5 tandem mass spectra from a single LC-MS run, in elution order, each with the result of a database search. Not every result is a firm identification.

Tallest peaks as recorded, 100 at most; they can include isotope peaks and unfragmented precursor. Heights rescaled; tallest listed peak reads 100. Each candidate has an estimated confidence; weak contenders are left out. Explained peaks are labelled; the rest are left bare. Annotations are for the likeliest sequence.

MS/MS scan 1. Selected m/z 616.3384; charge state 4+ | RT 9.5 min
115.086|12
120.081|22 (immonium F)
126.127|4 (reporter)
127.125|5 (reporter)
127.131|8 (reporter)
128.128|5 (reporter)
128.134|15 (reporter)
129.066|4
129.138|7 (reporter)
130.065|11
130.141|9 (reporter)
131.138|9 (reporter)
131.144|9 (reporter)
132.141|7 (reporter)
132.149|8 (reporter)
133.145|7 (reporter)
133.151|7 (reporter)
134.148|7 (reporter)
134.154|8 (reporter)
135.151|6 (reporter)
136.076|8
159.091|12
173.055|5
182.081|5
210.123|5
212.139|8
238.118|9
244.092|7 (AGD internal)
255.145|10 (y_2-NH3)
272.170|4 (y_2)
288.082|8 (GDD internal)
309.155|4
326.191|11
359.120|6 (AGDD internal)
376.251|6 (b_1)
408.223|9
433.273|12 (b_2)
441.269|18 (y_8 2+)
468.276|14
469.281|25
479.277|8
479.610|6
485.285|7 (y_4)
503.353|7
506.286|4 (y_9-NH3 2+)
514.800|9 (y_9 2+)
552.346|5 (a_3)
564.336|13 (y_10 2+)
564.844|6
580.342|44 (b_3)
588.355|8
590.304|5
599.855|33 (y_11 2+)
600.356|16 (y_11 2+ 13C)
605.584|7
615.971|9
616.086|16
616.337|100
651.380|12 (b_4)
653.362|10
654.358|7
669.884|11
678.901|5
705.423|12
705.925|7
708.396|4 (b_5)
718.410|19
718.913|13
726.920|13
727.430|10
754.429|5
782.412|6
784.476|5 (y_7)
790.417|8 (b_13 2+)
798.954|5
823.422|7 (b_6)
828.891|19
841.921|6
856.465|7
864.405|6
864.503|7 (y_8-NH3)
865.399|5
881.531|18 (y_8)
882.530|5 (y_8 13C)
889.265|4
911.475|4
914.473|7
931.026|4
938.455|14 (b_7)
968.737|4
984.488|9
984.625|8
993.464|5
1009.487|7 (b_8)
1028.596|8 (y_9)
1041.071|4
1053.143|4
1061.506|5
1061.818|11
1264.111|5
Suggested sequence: [TMTpro]-AGFAGDDAPRAVFPSIVGRPR at M+2, 90%

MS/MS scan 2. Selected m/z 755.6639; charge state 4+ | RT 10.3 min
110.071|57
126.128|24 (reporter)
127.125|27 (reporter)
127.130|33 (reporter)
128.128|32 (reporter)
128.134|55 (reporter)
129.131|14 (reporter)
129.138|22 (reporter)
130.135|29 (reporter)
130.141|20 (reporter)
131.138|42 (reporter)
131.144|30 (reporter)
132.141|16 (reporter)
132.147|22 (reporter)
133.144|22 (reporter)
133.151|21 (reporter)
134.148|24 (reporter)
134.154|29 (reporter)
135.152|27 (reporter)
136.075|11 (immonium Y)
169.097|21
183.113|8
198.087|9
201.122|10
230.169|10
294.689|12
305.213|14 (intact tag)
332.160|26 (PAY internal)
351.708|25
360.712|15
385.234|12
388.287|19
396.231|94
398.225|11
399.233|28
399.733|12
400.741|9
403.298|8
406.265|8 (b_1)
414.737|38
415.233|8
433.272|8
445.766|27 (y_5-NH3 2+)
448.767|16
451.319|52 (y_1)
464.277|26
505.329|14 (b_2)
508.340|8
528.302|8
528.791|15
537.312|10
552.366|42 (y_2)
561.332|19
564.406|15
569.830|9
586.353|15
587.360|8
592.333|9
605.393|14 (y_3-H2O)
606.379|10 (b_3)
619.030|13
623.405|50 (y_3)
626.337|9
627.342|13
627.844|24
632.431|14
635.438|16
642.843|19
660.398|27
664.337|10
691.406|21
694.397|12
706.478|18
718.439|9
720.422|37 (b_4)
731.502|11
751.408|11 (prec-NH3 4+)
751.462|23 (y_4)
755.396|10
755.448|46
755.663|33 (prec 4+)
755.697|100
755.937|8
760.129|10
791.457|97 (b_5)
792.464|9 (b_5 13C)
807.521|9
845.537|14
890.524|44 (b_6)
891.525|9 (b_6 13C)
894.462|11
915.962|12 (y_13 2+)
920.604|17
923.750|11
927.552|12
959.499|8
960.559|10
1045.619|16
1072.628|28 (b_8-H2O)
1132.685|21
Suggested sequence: [TMTpro]-TVTNAVVTVPAYFN[Deamidated]DSQRQATK[TMTpro], 65% or [TMTpro]-TVTNAVVTVPAYFNDSQ[Deamidated]RQATK[TMTpro], 20%

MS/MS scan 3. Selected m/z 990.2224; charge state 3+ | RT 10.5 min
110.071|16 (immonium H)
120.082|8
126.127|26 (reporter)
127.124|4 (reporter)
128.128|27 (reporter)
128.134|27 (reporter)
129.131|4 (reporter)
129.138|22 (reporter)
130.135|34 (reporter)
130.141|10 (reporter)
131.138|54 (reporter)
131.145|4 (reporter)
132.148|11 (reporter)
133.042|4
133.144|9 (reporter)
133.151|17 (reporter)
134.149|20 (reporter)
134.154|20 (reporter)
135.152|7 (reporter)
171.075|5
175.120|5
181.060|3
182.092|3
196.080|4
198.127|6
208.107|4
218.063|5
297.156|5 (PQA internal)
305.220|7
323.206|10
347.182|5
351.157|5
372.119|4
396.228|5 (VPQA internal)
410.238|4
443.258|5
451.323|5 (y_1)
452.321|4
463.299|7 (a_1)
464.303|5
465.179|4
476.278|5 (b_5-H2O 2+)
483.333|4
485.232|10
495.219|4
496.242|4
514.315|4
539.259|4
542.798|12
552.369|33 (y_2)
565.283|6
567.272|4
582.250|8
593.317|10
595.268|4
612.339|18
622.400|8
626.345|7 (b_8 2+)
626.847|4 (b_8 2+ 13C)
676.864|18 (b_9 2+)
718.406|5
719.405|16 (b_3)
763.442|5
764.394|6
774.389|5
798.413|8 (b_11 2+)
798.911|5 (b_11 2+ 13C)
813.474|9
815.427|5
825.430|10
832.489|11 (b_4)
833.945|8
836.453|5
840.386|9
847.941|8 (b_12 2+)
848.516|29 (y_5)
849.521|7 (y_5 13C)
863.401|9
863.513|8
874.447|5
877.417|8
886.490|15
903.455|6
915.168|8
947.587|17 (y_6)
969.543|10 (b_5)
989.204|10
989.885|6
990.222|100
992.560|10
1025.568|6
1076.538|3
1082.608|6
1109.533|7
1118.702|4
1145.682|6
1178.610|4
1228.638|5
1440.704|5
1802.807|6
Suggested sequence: [TMTpro]-WIDIHNPATNEVIGRVPQATK[TMTpro] at M+1, 50% or [TMTpro]-WIDIHNPATN[Deamidated]EVIGRVPQATK[TMTpro], 25% or [TMTpro]-WIDIHNPATNEVIGRVPQ[Deamidated]ATK[TMTpro], 5% or [TMTpro]-WIDIHN[Deamidated]PATNEVIGRVPQATK[TMTpro], 5%

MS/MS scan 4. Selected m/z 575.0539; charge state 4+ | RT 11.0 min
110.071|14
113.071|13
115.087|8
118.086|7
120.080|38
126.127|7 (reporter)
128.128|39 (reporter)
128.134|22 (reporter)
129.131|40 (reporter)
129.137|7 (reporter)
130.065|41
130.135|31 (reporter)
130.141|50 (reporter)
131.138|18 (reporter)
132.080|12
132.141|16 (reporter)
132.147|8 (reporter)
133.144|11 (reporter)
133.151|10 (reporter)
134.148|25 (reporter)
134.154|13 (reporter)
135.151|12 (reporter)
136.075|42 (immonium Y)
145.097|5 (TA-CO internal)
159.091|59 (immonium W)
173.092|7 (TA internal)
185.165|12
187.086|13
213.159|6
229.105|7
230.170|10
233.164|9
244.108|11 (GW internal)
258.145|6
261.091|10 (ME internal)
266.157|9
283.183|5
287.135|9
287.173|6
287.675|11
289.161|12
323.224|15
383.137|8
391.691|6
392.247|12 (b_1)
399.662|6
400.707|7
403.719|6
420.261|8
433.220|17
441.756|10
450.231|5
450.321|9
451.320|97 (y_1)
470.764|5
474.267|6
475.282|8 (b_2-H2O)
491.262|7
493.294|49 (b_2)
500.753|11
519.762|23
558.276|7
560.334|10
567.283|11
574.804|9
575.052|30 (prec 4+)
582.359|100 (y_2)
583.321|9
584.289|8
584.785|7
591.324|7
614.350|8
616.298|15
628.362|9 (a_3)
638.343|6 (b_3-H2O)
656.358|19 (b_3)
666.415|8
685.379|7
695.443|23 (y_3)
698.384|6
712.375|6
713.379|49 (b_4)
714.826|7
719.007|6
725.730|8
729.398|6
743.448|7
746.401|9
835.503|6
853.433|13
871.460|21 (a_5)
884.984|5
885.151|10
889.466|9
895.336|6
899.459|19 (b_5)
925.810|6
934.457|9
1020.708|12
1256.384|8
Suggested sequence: [TMTpro]-STYGWTAN[Deamidated]MERIMK[TMTpro], 85%

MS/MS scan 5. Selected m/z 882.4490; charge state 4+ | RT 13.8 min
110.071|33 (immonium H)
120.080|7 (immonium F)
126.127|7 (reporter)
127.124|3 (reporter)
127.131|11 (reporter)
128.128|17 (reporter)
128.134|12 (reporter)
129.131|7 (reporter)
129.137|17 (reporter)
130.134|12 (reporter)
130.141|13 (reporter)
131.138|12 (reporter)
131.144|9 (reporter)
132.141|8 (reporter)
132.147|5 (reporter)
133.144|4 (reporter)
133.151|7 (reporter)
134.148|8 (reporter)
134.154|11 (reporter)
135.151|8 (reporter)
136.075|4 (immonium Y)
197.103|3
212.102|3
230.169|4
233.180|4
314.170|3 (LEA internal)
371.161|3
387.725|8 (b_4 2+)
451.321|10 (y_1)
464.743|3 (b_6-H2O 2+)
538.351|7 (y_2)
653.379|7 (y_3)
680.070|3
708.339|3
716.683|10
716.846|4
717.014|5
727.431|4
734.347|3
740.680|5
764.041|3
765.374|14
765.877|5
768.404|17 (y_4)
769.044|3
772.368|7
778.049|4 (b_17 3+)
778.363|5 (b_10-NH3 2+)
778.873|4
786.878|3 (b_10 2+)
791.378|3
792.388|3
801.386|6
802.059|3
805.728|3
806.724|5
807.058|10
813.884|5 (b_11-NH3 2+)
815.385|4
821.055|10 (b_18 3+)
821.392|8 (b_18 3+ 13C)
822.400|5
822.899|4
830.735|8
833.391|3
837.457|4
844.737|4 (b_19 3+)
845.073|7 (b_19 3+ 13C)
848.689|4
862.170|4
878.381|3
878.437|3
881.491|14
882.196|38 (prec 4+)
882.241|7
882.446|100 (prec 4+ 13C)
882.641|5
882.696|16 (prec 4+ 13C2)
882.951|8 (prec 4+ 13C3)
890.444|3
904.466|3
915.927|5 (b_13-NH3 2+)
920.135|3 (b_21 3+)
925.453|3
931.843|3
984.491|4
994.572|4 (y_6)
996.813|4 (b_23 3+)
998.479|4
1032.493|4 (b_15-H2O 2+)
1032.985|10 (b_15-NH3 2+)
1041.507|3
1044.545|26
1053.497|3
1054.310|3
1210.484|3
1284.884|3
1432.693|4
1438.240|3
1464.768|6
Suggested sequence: [TMTpro]-TRPDGN[Deamidated]C[Carbamidomethyl]FYRAFGFSHLEALLDDSK[TMTpro] at M+1, 85%

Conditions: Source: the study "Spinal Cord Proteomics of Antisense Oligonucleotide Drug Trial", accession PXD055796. Origin (species): Homo sapiens. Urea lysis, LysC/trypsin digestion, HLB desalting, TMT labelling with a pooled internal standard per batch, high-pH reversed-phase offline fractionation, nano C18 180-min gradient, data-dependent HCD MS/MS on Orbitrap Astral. Digestion protease: trypsin. Setup: Orbitrap Astral, HCD.